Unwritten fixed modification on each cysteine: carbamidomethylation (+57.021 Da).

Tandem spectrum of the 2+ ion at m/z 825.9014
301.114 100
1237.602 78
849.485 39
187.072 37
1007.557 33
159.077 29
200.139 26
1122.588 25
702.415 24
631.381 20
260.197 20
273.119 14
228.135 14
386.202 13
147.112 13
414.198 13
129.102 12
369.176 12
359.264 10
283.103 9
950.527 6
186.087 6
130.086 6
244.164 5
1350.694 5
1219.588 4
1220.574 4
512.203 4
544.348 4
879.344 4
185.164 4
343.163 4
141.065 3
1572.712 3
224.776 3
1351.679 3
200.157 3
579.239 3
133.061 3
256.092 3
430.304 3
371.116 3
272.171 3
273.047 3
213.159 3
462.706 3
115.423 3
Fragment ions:
147.112: y1
260.197: y2
359.264: y3
430.304: y4
544.348: y5
631.381: y6
702.415: y7
849.485: y8
950.527: y9
1007.557: y10
1122.588: y11
1237.602: y12
1350.694: y13
187.072: b2
301.114: b3
414.198: b4
129.102: y1-H2O
130.086: y1-NH3
1219.588: y12-H2O
1220.574: y12-NH3
283.103: b3-H2O
512.203: b5-NH3
159.077: a2
273.119: a3
386.202: a4
185.164: VL-CO internal
186.087: AN internal
200.139: NI-CO internal
213.159: VL internal
228.135: NI internal
343.163: NID internal
Likeliest peptide: DANIDDGTFASNAVLK 99%
Modified residues: none
Calculated monoisotopic mass: 1649.7897 Da
Mass error: -0.9 ppm
Matched intensity: 91%
Protein: 2,3-bisphosphoglycerate-independent phosphoglycerate mutase (BJF96_g4189, A0A2J8C680)
Residues: 90-105
Organism: Verticillium dahliae
Termini: one end was not made by the enzyme
Stretches of unproven order: D1-A2

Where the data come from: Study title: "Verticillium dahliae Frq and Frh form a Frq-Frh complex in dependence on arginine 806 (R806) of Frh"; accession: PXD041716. The sample was obtained from Verticillium dahliae JR2. Recorded for this sample: strain: JR2; material: mycelium; medium: simulated xylem medium; time: 2 days; extract: GFP pull-down eluate. The protease used was trypsin. Mass spectrometer: Q Exactive HF. Peaks come from MaxQuant's processed lists, in which most multiply charged fragments are given as 1+.